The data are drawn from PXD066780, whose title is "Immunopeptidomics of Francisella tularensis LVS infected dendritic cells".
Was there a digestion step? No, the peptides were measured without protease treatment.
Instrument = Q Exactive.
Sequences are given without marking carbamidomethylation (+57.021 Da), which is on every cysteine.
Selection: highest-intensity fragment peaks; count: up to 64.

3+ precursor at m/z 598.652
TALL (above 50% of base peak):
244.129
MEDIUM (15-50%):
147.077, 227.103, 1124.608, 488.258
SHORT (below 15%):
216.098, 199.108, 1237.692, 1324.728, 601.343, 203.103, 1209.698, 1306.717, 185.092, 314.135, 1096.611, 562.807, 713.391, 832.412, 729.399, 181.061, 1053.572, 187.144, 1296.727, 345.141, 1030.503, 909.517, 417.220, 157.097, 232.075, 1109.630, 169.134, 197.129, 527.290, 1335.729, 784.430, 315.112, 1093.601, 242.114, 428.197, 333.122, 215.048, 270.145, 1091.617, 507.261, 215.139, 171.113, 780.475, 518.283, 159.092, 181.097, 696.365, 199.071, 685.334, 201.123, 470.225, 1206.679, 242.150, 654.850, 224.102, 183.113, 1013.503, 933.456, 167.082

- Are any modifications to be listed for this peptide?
  Modifications to report: none.

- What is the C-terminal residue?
  Q, glutamine.

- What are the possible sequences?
  SQELVRAPTAALSPEPQ
Confidence in the match: confident

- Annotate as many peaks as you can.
  147.077 [y1], 157.097 [SP-CO internal], 167.082 [SP-H2O internal], 171.113 [PT-CO internal], 181.097 [PT-H2O internal], 183.113 [LS-H2O internal], 185.092 [SP internal], 199.071 [b2-NH3], 199.108 [PT internal], 201.123 [LS internal], 216.098 [b2], 227.103 [y2-NH3], 244.129 [y2], 270.145 [APT internal], 314.135 [SPE internal], 345.141 [b3], 470.225 [y4], 518.283 [b10-H2O^2], 527.290 [b10^2], 562.807 [b11^2], 696.365 [b6-NH3], 713.391 [b6], 784.430 [b7], 1053.572 [b10], 1096.611 [a11], 1124.608 [b11], 1209.698 [a12], 1237.692 [b12], 1296.727 [a13], 1306.717 [b13-H2O], 1324.728 [b13]